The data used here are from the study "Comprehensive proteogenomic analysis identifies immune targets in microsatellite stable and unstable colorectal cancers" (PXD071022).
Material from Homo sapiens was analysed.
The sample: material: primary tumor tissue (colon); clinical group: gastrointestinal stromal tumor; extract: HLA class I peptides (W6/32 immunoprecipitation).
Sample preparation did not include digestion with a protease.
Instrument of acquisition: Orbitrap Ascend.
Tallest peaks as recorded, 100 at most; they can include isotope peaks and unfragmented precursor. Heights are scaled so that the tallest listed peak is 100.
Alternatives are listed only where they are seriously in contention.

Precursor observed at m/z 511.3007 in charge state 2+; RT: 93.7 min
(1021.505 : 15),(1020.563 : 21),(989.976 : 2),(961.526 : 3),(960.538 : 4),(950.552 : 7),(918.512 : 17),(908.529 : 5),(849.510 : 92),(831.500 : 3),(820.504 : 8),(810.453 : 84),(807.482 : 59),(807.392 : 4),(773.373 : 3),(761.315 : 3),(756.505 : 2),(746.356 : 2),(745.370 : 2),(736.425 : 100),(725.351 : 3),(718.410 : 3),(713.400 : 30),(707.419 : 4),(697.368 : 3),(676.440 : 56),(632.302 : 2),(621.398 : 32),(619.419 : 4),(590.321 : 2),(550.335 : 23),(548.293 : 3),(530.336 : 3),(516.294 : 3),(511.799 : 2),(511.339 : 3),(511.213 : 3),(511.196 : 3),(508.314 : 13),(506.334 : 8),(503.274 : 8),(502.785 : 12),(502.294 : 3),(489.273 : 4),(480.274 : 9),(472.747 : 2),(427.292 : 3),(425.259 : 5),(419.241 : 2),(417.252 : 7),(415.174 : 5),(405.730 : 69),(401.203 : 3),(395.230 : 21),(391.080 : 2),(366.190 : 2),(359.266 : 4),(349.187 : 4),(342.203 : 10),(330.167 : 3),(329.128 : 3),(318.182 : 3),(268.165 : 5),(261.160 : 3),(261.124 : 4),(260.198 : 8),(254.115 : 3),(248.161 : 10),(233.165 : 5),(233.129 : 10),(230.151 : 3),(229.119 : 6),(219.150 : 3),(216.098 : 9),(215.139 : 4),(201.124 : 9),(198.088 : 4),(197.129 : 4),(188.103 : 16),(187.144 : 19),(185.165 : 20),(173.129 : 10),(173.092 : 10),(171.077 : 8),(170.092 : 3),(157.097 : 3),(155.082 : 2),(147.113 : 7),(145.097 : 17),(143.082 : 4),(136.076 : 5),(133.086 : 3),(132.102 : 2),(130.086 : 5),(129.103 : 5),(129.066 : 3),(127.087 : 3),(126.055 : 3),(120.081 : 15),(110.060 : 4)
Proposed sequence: ATIDLLFTK [99%]
PTMs: none | Monoisotopic mass: 1020.5855 Da | Precursor error: +1.3 ppm | Explained intensity: 36% | Backbone bonds with an ion: 8 of 8
Peak annotations:
736.425 → y6
849.510 → y7
621.398 → y5
395.230 → y3
145.097 → a2
120.081 → immonium F
508.314 → y4
502.785 → precursor-NH3^2
342.203 → internal IDL
173.092 → b2
248.161 → y2
950.552 → y8
147.113 → y1
129.103 → y1-H2O
425.259 → y7^2
268.165 → b3-H2O
130.086 → y1-NH3
489.273 → internal DLLF
330.167 → internal TID
831.500 → y7-H2O
230.151 → y2-H2O
718.410 → y6-H2O
502.294 → precursor-H2O^2
401.203 → b4
155.082 → b2-H2O